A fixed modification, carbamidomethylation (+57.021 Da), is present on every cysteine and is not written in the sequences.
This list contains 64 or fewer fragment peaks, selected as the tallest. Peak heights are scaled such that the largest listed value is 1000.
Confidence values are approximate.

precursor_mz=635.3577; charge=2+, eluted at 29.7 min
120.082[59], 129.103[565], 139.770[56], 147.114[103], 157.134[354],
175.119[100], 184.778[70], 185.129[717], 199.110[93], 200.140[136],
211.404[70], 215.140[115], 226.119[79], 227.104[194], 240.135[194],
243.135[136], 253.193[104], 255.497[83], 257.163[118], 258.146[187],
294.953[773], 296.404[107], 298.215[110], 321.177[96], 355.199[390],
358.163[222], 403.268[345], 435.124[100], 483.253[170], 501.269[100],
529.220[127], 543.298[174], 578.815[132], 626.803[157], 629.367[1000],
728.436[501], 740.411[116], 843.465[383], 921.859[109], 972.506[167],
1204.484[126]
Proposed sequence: IALEDVPEKQK [99%]
Mods: none
Chemical formula: C56H96N14O19
Precursor mass error: +2.5 ppm
Share of listed intensity explained: 67%
Cleavages seen: 8 of 10
Organism: Homo sapiens
Observed mass: 1268.701 Da
Order not shown by the fragments: P7-E8, K9-Q10
Peak assignments: y1-H2O 129.103, y1 147.114, a2 157.134, b2 185.129, internal-PE-CO 199.110, internal-LE-CO 215.140, internal-PE 227.104, internal-LE 243.135, y2-H2O 257.163, y2-NH3 258.146, b3 298.215, internal-PEK 355.199, internal-LED 358.163, y3 403.268, y9(2+) 543.298, y10(2+) 578.815, y5 629.367, y6 728.436, y7 843.465, y8 972.506

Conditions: The sample material stems from Homo sapiens. Proteolytic enzyme: trypsin. Fragmentation was done with HCD.